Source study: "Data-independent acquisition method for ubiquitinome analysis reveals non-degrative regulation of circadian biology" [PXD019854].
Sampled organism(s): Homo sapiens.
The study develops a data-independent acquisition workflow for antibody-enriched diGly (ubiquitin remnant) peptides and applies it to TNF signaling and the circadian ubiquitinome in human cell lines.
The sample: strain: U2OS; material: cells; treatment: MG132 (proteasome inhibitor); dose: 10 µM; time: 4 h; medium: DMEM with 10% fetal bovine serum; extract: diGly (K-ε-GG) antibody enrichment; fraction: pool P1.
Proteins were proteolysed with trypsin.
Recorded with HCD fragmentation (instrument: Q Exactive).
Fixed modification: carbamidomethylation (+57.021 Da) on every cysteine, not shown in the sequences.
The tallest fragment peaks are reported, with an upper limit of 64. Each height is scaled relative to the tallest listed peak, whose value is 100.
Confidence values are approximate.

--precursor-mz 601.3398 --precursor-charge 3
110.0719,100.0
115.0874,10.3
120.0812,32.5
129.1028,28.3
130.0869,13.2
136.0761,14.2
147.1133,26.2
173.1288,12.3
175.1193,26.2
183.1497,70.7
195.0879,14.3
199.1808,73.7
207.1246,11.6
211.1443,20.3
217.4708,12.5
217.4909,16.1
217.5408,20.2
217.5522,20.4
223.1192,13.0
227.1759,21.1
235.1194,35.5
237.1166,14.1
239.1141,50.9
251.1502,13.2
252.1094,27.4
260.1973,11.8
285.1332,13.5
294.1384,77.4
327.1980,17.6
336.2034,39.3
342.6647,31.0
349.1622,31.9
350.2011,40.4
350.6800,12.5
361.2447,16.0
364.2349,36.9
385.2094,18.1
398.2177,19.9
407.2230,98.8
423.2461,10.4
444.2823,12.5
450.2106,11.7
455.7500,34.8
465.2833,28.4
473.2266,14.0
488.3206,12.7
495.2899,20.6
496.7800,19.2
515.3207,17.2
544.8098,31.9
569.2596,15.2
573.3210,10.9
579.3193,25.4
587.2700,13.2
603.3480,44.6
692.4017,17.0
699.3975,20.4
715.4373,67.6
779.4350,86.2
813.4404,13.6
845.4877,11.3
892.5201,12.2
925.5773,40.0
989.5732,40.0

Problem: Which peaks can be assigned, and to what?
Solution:
  147.1133 y1
  260.1973 y2
  361.2447 y3
  579.3193 y5
  692.4017 y6
  779.4350 y7
  892.5201 y8
  989.5732 y9
  495.2899 y9^2
  227.1759 b2
  364.2349 b3
  465.2833 b4
  699.3975 b6
  350.2011 b6^2
  813.4404 b7
  407.2230 b7^2
  455.7500 b8^2
  129.1028 y1-H2O
  130.0869 y1-NH3
  444.2823 y4-CH4SO
  515.3207 y5-CH4SO
  715.4373 y7-CH4SO
  925.5773 y9-CH4SO
  398.2177 b7-H2O^2
  603.3480 b11-H2O^2
  199.1808 a2
  183.1497 internal PI-CO
  207.1246 internal PH-CO
  211.1443 internal PI
  235.1194 internal PH
  239.1141 internal HT
  251.1502 internal LH
  252.1094 internal HN
  349.1622 internal PHN
  450.2106 internal TPHN
  473.2266 internal HTPH
  110.0719 immonium H

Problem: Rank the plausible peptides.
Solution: LLHTPHNPISLAM[Oxidation]TLK
Chance of being right: 99%

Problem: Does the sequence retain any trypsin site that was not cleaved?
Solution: None.

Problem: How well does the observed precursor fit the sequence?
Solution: m/z (calc) = 601.3380; error = +3.1 ppm.